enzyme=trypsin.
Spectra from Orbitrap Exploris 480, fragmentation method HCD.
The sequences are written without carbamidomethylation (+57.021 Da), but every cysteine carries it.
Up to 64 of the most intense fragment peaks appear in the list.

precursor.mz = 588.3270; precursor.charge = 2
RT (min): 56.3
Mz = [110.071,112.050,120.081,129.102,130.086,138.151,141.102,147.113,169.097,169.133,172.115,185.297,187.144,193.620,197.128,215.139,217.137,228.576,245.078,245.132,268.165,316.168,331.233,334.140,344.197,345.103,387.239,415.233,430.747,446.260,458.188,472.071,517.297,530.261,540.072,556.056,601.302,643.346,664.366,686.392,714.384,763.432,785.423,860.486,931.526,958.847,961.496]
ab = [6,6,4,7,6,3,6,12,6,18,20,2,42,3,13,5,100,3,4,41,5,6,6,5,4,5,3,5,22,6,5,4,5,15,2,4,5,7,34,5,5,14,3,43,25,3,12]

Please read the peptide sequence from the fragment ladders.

The uncharged mass of the precursor at m/z 588.3270 (2+) is 1174.639 Da.

The y ladder begins at 19.018 (water plus a proton) and is read from the C-terminus:
y1 147.113: +128.095 = K
y3 331.233: +184.120 = possibly A + L/I
y4 446.260: +115.027 = D
y5 517.297: +71.037 = A
y6 664.366: +147.069 = F
y7 763.432: +99.066 = V
y8 860.486: +97.054 = P
y9 931.526: +71.040 = A
Subtract the last y ion from the whole peptide (MH+): 244.12 = possibly F + P, or L/I + M

b fragments, read from the N-terminus, starting with one proton (1.007):
b2 245.132: +244.125 = possibly F + P, or L/I + M
b3 316.168: +71.036 = A

From these steps alone: {244.125}APVFAD{184.120}K.

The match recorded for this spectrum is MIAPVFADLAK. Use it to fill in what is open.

244.125 = MI (calculated 244.125)
184.120 = LA (calculated 184.121)
Calculated mass 1174.642 Da; observed 1174.639 Da.

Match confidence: firm
Fragment matches: 217.137 is a2+; 860.486 is y8+; 245.132 is b2+; 664.366 is y6+; 931.526 is y9+; 430.747 is y8++; 169.133 is int. PV-CO; 530.261 is int. PVFAD; 763.432 is y7+; 197.128 is int. PV; 147.113 is y1+; 643.346 is int. PVFADL; 129.102 is y1-H2O+; 331.233 is y3+; 169.097 is int. AP; 141.102 is int. AP-CO; 316.168 is b3+; 446.260 is y4+; 130.086 is y1-NH3+; 268.165 is int. APV; 415.233 is int. APVF; 334.140 is int. FAD; 517.297 is y5+; 344.197 is int. PVF; 120.081 is F immonium